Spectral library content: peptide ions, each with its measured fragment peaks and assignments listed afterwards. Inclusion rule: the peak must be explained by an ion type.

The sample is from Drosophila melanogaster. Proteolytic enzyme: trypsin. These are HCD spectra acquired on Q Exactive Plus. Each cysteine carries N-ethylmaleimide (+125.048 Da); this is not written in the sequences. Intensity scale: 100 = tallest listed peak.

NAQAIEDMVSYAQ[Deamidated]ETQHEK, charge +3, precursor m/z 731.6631
157.134 22 internal-AI-CO
158.093 36 a2
185.129 18 internal-AI
186.088 42 b2
200.103 21 internal-AQ
215.139 65 internal-IE-CO
243.134 41 internal-IE
258.145 15 y2-H2O
314.146 39 b3
358.160 17 internal-IED
376.117 14 internal-EDM
385.184 23 b4
413.215 17 y3
486.222 13 y8^2+
611.274 15 y10^2+
642.321 23 y5
771.363 20 y6
783.839 15 y13^2+
839.361 13 y14-H2O^2+
848.363 35 y14^2+
900.405 28 y7
904.910 21 y15^2+
940.426 22 y16^2+
971.438 85 y8
995.447 14 y17-H2O^2+
995.941 20 y17-NH3^2+
1134.504 30 y9
1221.540 100 y10
1320.608 22 y11
Confidence: 0.99